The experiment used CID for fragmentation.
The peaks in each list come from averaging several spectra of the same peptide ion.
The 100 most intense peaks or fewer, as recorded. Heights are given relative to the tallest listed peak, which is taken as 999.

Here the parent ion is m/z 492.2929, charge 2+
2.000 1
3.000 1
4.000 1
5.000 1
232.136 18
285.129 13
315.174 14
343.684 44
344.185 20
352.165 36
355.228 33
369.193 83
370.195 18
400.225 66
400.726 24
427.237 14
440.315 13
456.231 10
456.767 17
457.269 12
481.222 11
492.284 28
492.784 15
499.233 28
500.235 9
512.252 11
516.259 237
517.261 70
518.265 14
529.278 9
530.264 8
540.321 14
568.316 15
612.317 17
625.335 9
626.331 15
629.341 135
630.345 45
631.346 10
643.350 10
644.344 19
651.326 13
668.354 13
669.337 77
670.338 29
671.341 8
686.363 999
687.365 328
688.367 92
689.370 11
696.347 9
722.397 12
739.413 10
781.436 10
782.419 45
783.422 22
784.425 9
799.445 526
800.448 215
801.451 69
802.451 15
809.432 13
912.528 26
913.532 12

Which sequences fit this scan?
1. ALIGLFHGR (prob. 99%)

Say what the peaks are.
232.136 y2, 285.129 internal FH, 315.174 y5++, 343.684 y6++, 344.185 y6++ 13C, 352.165 y3-NH3, 355.228 b4, 369.193 y3, 370.195 y3 13C, 400.225 y7++, 400.726 y7++ 13C, 456.767 y8++, 457.269 y8++ 13C, 492.284 p++, 492.784 p++ 13C, 499.233 y4-NH3, 500.235 y4-NH3 13C, 516.259 y4, 517.261 y4 13C, 518.265 y4 13C2, 612.317 y5-NH3, 629.341 y5, 630.345 y5 13C, 631.346 y5 13C2, 669.337 y6-NH3, 670.338 y6-NH3 13C, 671.341 y6-NH3 13C2, 686.363 y6, 687.365 y6 13C, 688.367 y6 13C2, 689.370 y6 13C3, 782.419 y7-NH3, 783.422 y7-NH3 13C, 784.425 y7-NH3 13C2, 799.445 y7, 800.448 y7 13C, 801.451 y7 13C2, 802.451 y7 13C3, 912.528 y8, 913.532 y8 13C

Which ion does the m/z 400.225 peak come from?
Peak m/z 400.225 -> y7++: the last 7 residues (IGLFHGR), charge 2+.

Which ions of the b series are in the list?
b4.

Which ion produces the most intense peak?
The annotation at m/z 686.363 is y6, which stands for the last 6 residues (GLFHGR), charge 1+.